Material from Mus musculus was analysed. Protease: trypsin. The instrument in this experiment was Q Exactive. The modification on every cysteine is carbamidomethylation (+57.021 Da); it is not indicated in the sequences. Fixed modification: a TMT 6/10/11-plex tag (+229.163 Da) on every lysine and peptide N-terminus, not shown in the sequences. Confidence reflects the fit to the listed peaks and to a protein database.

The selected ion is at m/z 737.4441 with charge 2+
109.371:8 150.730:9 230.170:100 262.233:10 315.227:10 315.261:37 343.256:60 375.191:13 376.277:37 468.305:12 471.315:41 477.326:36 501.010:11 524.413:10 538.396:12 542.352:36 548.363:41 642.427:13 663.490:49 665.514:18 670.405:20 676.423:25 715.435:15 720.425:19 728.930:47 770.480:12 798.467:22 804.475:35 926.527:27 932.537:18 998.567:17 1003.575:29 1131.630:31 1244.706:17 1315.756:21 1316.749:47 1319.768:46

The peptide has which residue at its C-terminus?
Lysine [K].

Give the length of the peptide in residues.
It contains 9 residues.

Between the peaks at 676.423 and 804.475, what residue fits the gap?
The gap amounts to 128.052; the matching residue is glutamine (Q) at residue mass 128.059.

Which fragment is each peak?
376.277: y1 +K; 477.326: y2 +T; 548.363: y3 +A; 676.423: y4 +Q; 804.475: y5 +Q; 932.537: y6 +Q; 1003.575: y7 +A; 1131.630: y8 +Q; 343.256: b1 +I; 471.315: b2 +Q; 542.352: b3 +A; 670.405: b4 +Q; 798.467: b5 +Q; 926.527: b6 +Q; 315.261: a1; 728.930: parent-NH3²⁺; 230.170: whole tag

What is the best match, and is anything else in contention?
IQAQQQATK 0.99

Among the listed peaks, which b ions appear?
b1, b2, b3, b4, b5 and b6.

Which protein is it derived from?
SRC kinase signaling inhibitor 1 (Srcin1, Q9QWI6), residues 1201 to 1209.

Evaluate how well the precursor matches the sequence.
Theory gives m/z 737.4431; the error is then +1.3 ppm.